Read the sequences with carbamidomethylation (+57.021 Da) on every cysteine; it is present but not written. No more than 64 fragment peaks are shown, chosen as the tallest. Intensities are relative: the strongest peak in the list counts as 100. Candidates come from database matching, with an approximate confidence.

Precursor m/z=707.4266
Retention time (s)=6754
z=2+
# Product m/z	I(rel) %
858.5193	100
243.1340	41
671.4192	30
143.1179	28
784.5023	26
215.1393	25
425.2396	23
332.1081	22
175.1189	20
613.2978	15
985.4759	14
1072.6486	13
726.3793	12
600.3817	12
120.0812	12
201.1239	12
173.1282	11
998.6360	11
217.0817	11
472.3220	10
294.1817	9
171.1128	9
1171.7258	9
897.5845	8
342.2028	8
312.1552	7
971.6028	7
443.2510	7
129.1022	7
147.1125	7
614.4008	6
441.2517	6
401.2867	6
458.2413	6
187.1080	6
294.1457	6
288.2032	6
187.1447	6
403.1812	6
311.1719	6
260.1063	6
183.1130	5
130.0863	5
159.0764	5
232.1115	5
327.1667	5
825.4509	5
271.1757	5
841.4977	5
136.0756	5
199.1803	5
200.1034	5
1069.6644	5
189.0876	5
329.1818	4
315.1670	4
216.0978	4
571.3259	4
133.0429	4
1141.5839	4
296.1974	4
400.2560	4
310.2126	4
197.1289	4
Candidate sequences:
1. IEVTIPFGGVILR [near certain, 99%]
Mods: none; Chemical formula: C67H112N16O17; Monoisotopic mass: 1412.8391 Da; Cleavages seen: 8 of 12
Annotated peaks:
y8 858.5193
b2 243.1340
a2 215.1393
b4-H2O 425.2396
y1 175.1189
y10 1072.6486
Imm-F 120.0812
internal-VT 201.1239
internal-VT-CO 173.1282
y11 1171.7258
b3 342.2028
y9 971.6028
b4 443.2510
y6 614.4008
y3 401.2867
internal-PFGGV 458.2413
y2 288.2032
internal-VT-H2O 183.1130
y2-NH3 271.1757
y8-NH3 841.4977
internal-PFGGVI 571.3259
Likely interfering peptide: GITGVCVLGDFFK (2+), giving y1 147.1125, b2 171.1128, y2 294.1817, b4 329.1818, y3 441.2517, y5 613.2978, y6 726.3793, y7 825.4509, y8 985.4759

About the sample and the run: Sample details: organism: Clostridium kluyveri-dominated enrichment culture; material: cell pellet; medium: mineral medium. Digestion of the proteins employed trypsin. The peptide ions were fragmented by HCD; the mass spectrometer was Q Exactive.